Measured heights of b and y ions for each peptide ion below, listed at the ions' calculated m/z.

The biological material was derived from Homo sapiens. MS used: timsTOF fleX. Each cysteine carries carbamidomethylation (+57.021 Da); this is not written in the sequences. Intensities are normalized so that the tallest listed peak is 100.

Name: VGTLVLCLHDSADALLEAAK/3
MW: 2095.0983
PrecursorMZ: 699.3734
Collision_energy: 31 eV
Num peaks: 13
497.281 100 b9 2+
633.829 60 b12 2+
644.398 56 y6
691.343 53 b13 2+
715.435 56 y7
757.369 67 y14 2+
813.911 52 y15 2+
830.462 50 y8
863.446 71 y16 2+
919.988 96 y17 2+
970.512 41 y18 2+
988.531 43 y10
999.022 72 y19 2+

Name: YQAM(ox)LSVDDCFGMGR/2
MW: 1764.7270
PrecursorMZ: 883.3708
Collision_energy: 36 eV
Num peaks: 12
363.166 66 b3
363.181 56 y3
510.202 31 b4
567.271 59 y5
623.286 100 b5
710.318 56 b6
727.301 82 y6
957.355 54 y8
1056.424 48 y9
1143.456 10 y10
1403.575 40 y12
1474.612 26 y13

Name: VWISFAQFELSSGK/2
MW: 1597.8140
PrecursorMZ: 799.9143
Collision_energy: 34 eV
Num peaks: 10
286.155 77 b2
486.271 40 b4
633.340 29 b5
767.393 27 y7
832.435 27 b7
895.452 49 y8
966.489 100 y9
1113.557 16 y10
1200.589 59 y11
1499.753 41 y13

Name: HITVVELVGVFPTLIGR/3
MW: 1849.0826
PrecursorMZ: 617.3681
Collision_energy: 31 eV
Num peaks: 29
232.140 6 y2
251.150 4 b2
275.671 7 b5 2+
328.708 16 y6 2+
345.224 6 y3
352.198 5 b3
396.734 7 b7 2+
402.242 9 y7 2+
446.269 6 b8 2+
451.266 5 b4
458.309 9 y4
474.779 5 b9 2+
480.287 7 y9 2+
524.313 11 b10 2+
529.821 7 y10 2+
550.335 18 b5
559.356 4 y5
656.409 100 y6
679.377 28 b6
792.461 41 b7
803.477 42 y7
891.530 7 b8
902.546 12 y8
948.551 31 b9
959.567 35 y9
1047.620 11 b10
1058.636 4 y10
1171.720 4 y11
1194.688 5 b11

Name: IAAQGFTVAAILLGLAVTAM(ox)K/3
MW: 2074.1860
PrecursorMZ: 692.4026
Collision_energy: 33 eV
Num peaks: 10
466.233 100 y4
636.339 85 y6
749.423 74 y7
788.430 17 b8
806.444 57 y8
919.528 85 y9
930.504 68 b10
1043.588 68 b11
1145.696 54 y11
1287.771 37 y13

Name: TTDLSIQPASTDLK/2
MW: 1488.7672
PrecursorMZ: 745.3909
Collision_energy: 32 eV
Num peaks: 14
318.130 30 b3
476.271 13 y4
518.246 52 b5
563.304 67 y5
631.330 51 b6
634.341 52 y6
731.393 99 y7
759.388 81 b7
859.452 100 y8
927.478 28 b9
972.536 90 y9
1059.568 71 y10
1172.652 51 y11
1287.679 72 y12

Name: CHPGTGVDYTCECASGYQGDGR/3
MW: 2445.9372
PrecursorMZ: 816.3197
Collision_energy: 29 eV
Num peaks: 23
404.189 70 y4
532.247 83 y5
544.727 63 b10 2+
600.241 87 y11 2+
624.742 100 b11 2+
680.256 74 y12 2+
689.264 81 b12 2+
695.311 40 y6
709.309 47 b7
752.332 60 y7
804.797 52 b14 2+
824.336 67 b8
839.364 56 y8
848.313 77 b15 2+
876.824 83 b16 2+
910.401 57 y9
958.356 73 b17 2+
987.399 52 b9
1022.385 49 b18 2+
1070.432 32 y10
1088.447 12 b10
1108.409 71 b20 2+
1377.520 10 b12

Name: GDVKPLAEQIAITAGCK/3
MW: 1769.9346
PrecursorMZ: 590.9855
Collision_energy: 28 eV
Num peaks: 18
307.143 42 y2
364.165 12 y3
400.219 23 b4
405.721 71 b8 2+
435.202 32 y4
526.293 15 b10 2+
536.250 32 y5
610.356 41 b6
649.334 75 y6
681.393 42 b7
686.369 62 y13 2+
720.371 100 y7
750.416 27 y14 2+
810.436 66 b8
833.455 28 y8
938.494 37 b9
961.514 27 y9
1051.578 16 b10

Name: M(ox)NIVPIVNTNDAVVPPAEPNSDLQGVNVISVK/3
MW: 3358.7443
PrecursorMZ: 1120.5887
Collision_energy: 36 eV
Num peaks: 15
474.238 48 b4
629.854 100 y12 2+
659.409 72 y6
684.375 62 b6
735.402 85 y14 2+
783.443 26 b7
815.499 48 y8
932.494 86 y18 2+
943.557 42 y9
982.028 71 y19 2+
998.534 28 b9
1124.595 64 y22 2+
1289.161 62 y25 2+
1397.709 33 b13
1496.778 35 b14

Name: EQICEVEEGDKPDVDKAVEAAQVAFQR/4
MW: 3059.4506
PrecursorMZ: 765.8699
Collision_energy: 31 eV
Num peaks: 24
371.193 62 b3
450.246 51 y3
521.283 100 y4
531.223 45 b4
559.801 68 y10 2+
620.352 70 y5
659.285 55 b11 2+
659.367 79 y12 2+
748.410 55 y6
759.334 8 b6
814.859 58 b14 2+
819.447 20 y7
888.377 45 b7
890.484 51 y8
936.502 58 y17 2+
971.939 62 b17 2+
1019.527 32 y9
1118.595 49 y10
1121.513 37 b20 2+
1157.031 61 b21 2+
1189.468 10 b10
1189.632 19 y11
1201.103 58 y22 2+
1221.060 58 b22 2+

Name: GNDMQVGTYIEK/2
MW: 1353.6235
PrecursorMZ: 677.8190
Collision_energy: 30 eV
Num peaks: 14
287.099 48 b3
418.139 27 b4
546.198 30 b5
552.303 26 y4
645.266 37 b6
653.350 29 y5
702.288 31 b7
710.372 100 y6
809.440 55 y7
937.499 20 y8
966.399 5 b9
1068.539 36 y9
1079.483 14 b10
1183.566 17 y10

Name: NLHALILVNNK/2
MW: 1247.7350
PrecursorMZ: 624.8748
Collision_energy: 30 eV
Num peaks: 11
436.230 53 b4
549.314 70 b5
587.351 51 y5
662.398 100 b6
700.435 54 y6
775.482 86 b7
813.519 36 y7
874.551 24 b8
884.556 92 y8
988.594 12 b9
1021.615 14 y9